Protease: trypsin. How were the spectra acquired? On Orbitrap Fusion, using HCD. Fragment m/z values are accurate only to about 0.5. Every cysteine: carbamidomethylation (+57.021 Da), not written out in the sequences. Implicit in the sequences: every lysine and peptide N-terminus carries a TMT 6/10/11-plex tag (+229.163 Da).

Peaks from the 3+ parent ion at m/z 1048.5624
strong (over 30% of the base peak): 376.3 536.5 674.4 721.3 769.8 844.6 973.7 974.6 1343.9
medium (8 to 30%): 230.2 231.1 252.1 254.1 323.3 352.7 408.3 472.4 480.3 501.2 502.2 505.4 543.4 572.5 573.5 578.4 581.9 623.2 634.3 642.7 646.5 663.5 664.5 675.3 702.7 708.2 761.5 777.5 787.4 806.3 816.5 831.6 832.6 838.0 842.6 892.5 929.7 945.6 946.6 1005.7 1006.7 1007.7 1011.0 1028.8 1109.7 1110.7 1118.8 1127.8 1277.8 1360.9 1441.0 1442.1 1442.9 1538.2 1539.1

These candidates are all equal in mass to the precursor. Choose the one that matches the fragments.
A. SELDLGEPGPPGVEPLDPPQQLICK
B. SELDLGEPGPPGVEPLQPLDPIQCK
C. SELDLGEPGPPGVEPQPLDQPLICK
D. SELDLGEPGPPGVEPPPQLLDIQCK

The answer is D, SELDLGEPGPPGVEPPPQLLDIQCK. Per candidate, the matched b and y ions number 12 for A, 13 for B, 11 for C and 17 for D.

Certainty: secure
Identified fragments: b7 (973.7); y11²⁺ (769.8); b4 (674.4); y9 (1343.9); b6 (844.6); y10²⁺ (721.3); y1 (376.3); b7 iso1 (974.6); y2 (536.5); y7 (1118.8); y11 (1538.2); y3 (664.5); y5 (892.5); b9 (1127.8); y10 (1441.0); y10 iso1 (1442.1); y6 (1005.7); b4 iso1 (675.3); y11 iso1 (1539.1); y4 (777.5); y3-H2O or a4 (646.5); y6 iso1 (1006.7); b9-H2O (1109.7); y17-H2O²⁺ (1028.8)